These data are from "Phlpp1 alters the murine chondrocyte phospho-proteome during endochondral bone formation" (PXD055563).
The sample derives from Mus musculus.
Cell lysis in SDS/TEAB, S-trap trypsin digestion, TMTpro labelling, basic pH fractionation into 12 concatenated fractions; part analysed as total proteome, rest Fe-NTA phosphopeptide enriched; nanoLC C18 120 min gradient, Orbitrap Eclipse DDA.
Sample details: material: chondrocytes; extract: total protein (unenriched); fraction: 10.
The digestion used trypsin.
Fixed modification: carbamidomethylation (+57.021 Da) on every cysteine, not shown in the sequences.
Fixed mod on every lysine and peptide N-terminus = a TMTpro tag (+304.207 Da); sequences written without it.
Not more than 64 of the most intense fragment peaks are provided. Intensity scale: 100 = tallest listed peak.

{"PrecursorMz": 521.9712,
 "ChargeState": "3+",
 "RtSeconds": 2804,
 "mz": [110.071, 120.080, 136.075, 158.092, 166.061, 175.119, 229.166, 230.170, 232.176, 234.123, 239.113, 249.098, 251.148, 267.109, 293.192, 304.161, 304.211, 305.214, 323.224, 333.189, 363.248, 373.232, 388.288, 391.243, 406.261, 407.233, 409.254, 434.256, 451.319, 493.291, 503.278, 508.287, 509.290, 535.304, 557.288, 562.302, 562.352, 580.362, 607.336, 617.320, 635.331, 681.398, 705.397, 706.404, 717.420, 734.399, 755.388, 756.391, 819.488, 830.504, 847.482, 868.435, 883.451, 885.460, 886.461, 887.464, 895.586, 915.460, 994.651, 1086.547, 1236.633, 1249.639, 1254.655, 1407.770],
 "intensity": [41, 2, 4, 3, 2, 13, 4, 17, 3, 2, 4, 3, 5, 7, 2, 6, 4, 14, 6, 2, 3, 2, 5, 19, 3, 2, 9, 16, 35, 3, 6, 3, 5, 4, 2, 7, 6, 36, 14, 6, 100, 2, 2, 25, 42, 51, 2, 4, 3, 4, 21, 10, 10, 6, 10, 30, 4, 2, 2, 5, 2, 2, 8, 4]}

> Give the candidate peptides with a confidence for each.
ESNVLHEK (confidence 99%)

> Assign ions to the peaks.
110.071	imm(H)
239.113	int(HE-CO)
249.098	int(HE-H2O)
251.148	int(LH)
267.109	int(HE)
305.214	whole tag
406.261	a1
434.256	b1
451.319	y1
493.291	a2
503.278	b2-H2O
562.352	y2-H2O
580.362	y2
607.336	a3
617.320	b3-H2O
635.331	b3
706.404	a4
717.420	y3
734.399	b4
819.488	a5
830.504	y4
847.482	b5